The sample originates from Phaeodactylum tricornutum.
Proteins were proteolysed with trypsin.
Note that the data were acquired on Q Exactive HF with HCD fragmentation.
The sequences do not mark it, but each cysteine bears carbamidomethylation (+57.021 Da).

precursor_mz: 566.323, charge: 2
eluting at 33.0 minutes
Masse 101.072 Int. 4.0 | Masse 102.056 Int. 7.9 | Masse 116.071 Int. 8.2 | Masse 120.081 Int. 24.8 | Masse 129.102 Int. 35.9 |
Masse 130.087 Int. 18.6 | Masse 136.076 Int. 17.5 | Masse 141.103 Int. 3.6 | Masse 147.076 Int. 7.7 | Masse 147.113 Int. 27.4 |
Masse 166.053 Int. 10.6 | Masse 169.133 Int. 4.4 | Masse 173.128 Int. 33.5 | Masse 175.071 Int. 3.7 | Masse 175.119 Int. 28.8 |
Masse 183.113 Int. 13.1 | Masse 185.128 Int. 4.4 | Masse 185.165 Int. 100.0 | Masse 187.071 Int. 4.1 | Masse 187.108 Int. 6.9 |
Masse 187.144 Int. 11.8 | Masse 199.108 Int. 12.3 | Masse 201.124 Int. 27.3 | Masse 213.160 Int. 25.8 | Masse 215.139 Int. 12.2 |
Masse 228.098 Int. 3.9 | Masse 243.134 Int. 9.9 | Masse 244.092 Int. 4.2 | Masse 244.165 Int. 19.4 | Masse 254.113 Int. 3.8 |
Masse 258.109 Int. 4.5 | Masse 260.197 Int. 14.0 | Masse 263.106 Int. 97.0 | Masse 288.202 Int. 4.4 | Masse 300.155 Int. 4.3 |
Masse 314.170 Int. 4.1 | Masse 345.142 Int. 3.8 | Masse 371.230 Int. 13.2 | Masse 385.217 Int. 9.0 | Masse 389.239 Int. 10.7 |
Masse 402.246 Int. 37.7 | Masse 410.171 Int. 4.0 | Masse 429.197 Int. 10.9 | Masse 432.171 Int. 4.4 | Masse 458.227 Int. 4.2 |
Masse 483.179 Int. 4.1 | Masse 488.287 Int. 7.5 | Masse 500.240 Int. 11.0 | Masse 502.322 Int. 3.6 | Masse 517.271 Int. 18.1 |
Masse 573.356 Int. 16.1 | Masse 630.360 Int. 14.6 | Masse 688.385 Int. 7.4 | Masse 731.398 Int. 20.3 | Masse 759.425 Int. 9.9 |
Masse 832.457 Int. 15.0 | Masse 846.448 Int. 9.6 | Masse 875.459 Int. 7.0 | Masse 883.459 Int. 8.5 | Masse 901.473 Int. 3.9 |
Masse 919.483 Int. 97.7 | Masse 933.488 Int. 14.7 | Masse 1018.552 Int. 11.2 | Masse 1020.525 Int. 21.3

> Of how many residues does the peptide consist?
10 amino acid residues.

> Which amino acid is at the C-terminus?
Arginine, R.

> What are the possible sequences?
IVSTTIDNIR
Certainty: 0.99

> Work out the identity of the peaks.
175.12 = y1, 185.17 = a2, 213.16 = b2, 288.20 = y2, 385.22 = y3-NH3, 402.25 = y3, 500.24 = y4-NH3, 517.27 = y4, 630.36 = y5, 731.40 = y6, 832.46 = y7, 901.47 = y8-H2O, 919.48 = y8, 1018.55 = y9
Probably co-isolated: ISSSADALEIK (2+, m/z 567.31): 147.11 = y1, 201.12 = b2, 260.20 = y2, 389.24 = y3, 502.32 = y4, 688.39 = y6, 759.43 = y7, 933.49 = y9, 1020.53 = y10